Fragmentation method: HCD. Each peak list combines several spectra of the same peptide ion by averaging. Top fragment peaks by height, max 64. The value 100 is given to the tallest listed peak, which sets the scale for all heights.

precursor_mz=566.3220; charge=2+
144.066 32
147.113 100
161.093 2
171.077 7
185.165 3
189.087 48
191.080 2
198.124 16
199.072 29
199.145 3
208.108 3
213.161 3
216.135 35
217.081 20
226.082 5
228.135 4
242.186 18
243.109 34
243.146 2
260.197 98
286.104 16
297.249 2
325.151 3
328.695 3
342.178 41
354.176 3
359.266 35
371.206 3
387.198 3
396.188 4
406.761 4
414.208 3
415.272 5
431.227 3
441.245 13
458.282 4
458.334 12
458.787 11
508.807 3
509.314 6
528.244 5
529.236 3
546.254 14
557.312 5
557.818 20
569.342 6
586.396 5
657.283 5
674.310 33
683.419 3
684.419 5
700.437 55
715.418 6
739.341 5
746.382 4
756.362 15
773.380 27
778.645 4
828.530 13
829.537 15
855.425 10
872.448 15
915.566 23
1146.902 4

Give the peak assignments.
y1 147.113, y2 260.197, y3 359.266, y4 458.334, y5 586.396, y6 700.437, y7 828.530, y8 915.566, y8++ 458.282, y9++ 508.807, b2 217.081, b5 546.254, b6 674.310, b7 773.380, b7++ 387.198, b8 872.448, y2-H2O 242.186, y6-NH3 683.419, b2-H2O 199.072, b3-H2O 286.104, b5-H2O 528.244, b6-NH3 657.283, b7-NH3 756.362, b8-NH3 855.425, a2 189.087, parent-H2O++ 557.312, int VL-CO 185.165, int SK-H2O 198.124, int VV 199.145, int VL 213.161, int SK 216.135, int QV 228.135, int NQ 243.109, int KN 243.146, int NQV 342.178, int KNQ 371.206, int TSKN 431.227, int NQVV 441.245

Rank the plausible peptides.
DTSKNQVVLK (very high)

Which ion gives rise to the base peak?
Ion: y1. m/z: 147.113. Corresponds to the last residue (K), charge 1+.